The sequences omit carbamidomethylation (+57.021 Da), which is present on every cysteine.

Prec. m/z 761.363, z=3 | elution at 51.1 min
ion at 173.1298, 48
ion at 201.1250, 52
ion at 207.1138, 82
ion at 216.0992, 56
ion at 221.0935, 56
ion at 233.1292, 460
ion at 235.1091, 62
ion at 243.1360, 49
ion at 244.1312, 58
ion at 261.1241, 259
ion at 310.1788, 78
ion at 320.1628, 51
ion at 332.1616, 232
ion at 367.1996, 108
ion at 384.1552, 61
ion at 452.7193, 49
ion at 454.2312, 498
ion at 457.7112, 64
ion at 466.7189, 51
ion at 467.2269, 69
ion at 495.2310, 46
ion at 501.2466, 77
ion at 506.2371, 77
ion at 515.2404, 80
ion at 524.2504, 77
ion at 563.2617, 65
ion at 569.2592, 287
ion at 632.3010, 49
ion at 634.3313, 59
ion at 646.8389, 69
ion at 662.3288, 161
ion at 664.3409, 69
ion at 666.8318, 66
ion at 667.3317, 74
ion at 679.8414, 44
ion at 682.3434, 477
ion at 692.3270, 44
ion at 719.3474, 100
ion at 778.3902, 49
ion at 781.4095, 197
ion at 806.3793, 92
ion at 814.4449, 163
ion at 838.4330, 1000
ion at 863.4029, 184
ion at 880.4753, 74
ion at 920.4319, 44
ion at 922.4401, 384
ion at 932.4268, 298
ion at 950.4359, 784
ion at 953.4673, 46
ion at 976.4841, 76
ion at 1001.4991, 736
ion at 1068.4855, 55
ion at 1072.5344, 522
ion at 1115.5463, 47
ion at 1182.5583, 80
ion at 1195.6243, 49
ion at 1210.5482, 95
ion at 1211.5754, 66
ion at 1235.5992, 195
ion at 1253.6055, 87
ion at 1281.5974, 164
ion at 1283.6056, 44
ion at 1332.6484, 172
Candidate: GDRFSVGSGSPYAYGVLDSGYK, probability 99%
Modifications: none
Formula: C102H148N26O34
Residues whose order the peaks leave open: G1-S5
Peak assignments: 207.1138 int. FS-CO, 221.0935 int. YG, 233.1292 int. PY-CO, 235.1091 int. FS, 244.1312 int. SVG, 261.1241 int. PY, 310.1788 y(2), 320.1628 int. YGV, 332.1616 int. PYA, 367.1996 y(3), 454.2312 y(4), 466.7189 b(10)-H2O(2+), 501.2466 y(9)(2+), 506.2371 int. DRFS, 515.2404 b(11)-H2O(2+), 524.2504 b(11)(2+), 563.2617 b(5), 569.2592 y(5), 632.3010 b(13)-H2O(2+), 634.3313 a(6), 662.3288 b(6), 664.3409 y(6)-H2O, 666.8318 y(12)(2+), 667.3317 y(12)(2+)+i, 682.3434 y(6), 719.3474 b(7), 778.3902 a(8), 781.4095 y(7), 806.3793 b(8), 838.4330 y(8), 863.4029 b(9), 922.4401 a(10), 932.4268 b(10)-H2O, 950.4359 b(10), 1001.4991 y(9), 1068.4855 b(21)(2+), 1072.5344 y(10), 1182.5583 a(12), 1210.5482 b(12), 1235.5992 y(11), 1281.5974 b(13), 1332.6484 y(12)

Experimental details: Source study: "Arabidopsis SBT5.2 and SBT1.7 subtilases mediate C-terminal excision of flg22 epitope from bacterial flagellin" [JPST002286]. The sample: organism: Arabidopsis thaliana; strain: Columbia; material: submerged culture medium; genotype: wild type; medium: B5 liquid medium with 1% sucrose; extract: Lys-C/trypsin digest. Protease: trypsin. Setup: Q Exactive, HCD.